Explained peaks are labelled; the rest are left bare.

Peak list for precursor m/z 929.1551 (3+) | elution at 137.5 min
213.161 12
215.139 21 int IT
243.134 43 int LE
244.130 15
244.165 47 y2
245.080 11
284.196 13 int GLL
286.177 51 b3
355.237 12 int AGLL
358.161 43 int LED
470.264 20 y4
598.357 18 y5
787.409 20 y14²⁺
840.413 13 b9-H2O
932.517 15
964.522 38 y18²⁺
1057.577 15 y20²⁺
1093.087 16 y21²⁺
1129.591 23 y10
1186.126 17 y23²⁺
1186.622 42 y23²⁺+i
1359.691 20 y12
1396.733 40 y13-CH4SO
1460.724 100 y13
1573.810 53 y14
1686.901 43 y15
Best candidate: TALEDAASVAGLLITTEAM(ox)IAEKPEPK
Match confidence: 98%
Formula: C121H205N29O43S
Calculated mass: 2784.4467 Da
Error: -1.2 ppm
Intensity explained: 93%
Cleavages seen: 13 of 26
Organism: Paracoccus denitrificans
Measured neutral mass: 2784.443 Da
Residues whose order the peaks leave open: T1-L3, D5-A6, S8-V9, A10-L12, T16-E17, A18-E22, P24-E25, P26-K27

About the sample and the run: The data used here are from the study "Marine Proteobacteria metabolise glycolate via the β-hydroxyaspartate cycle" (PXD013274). The sample was prepared from Paracoccus denitrificans PD1222. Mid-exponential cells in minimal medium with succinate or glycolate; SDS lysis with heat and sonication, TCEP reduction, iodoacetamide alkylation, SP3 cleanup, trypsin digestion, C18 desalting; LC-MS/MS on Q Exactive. Digestion of the proteins employed trypsin. The mass spectrometer was Q Exactive.